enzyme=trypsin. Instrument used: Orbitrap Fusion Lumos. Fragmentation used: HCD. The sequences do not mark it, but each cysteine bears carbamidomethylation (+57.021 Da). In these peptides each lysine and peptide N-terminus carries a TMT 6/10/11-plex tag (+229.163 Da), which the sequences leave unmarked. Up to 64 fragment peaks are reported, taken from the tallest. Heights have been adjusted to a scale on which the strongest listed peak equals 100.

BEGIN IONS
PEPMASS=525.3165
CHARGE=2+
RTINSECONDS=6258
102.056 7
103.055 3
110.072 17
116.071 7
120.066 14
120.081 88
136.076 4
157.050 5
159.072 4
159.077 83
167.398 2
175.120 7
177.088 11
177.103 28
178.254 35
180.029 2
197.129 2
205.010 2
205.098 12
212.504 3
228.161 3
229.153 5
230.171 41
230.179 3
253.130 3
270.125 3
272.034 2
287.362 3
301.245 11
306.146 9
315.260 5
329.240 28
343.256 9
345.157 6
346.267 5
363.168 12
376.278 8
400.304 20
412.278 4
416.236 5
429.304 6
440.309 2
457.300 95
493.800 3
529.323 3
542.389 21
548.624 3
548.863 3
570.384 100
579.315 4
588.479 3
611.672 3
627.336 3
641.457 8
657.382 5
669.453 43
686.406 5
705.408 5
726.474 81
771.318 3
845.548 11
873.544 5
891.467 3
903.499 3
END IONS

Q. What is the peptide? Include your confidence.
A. VQLVGFGT (high, 99%)

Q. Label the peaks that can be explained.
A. 570.384 b3; 457.300 b2; 120.081 imm F; 159.077 y2-H2O; 726.474 b5; 669.453 b4; 230.171 cleaved tag; 329.240 b1; 177.103 internal GF-CO; 542.389 a3; 120.066 y1; 205.098 internal GF; 363.168 y4-H2O; 301.245 a1; 845.548 a6; 177.088 y2; 306.146 y3-H2O; 641.457 a4; 102.056 y1-H2O; 429.304 a2; 873.544 b6

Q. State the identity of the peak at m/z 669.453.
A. m/z 669.453 is b4: the first 4 residues (VQLV), charge 1+.